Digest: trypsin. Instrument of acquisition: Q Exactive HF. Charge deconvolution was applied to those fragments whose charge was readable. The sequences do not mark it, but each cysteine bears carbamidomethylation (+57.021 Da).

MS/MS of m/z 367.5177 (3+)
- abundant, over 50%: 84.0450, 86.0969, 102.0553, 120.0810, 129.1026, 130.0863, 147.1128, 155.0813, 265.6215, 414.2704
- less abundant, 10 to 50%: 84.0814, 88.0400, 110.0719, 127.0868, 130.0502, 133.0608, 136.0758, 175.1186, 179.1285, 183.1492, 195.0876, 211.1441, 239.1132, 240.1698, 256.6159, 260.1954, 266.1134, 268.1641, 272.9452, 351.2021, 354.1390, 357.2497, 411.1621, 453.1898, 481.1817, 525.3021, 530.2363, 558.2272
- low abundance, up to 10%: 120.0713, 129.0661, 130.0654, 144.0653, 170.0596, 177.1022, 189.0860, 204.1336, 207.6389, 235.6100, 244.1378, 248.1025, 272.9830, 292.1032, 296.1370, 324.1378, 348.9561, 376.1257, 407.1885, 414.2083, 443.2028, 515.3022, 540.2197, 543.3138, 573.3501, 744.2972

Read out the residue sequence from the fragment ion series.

The neutral mass is 1099.531 Da for the 3+ precursor at m/z 367.5177.

Here is the y series, read from the C-terminus and starting from water plus a proton (19.018):
y1 147.1128: +128.0950 = K
y2 260.1954: +113.0826 = L/I
y3 357.2497: +97.0543 = P
y4 414.2704: +57.0207 = G
y5 543.3138: +129.0434 = E
From the last y ion to the whole peptide (MH+): 557.22 = an unassigned stretch

Take a proton (1.007) as the start and read the b series from the N-terminus:
b? 354.1390: +353.1317 = an unassigned stretch
b? 411.1621: +57.0231 = G
b? 558.2272: +147.0651 = F
b? 744.2972: +186.0700 = maybe W, or A + D, or E + G; order not shown
End of the b ladder to MH+ - H2O: 338.23 = an unassigned stretch

That gives [gap 353.1317]GFEGPLK; these steps do not settle the rest. Any L could be I.

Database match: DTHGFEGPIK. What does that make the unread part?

DTH weighs 353.134, for the gap of 353.1317.
Whole peptide: calculated 1099.530 Da, measured 1099.531.

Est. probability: 99%
Interpreted peaks:
mz,ion
147.1128,y1
120.0810,imm F
414.2704,y4
86.0969,imm L/I
102.0553,imm E
130.0863,y1-17
84.0450,imm E-18
155.0813,int(GP)
129.1026,y1-18
183.1492,int(PI-28)
411.1621,b4
88.0400,a1
84.0814,imm K-17
127.0868,int(GP-28)
357.2497,y3
179.1285,y3(2+)
110.0719,imm H
260.1954,y2
558.2272,b5
530.2363,a5
525.3021,y5-18
195.0876,int(HG)
211.1441,int(PI)
239.1132,int(TH)
268.1641,int(GPI)
354.1390,b3
543.3138,y5
189.0860,a2
744.2972,b7
443.2028,int(THGF)
207.6389,y4(2+)
296.1370,int(THG)
540.2197,b5-18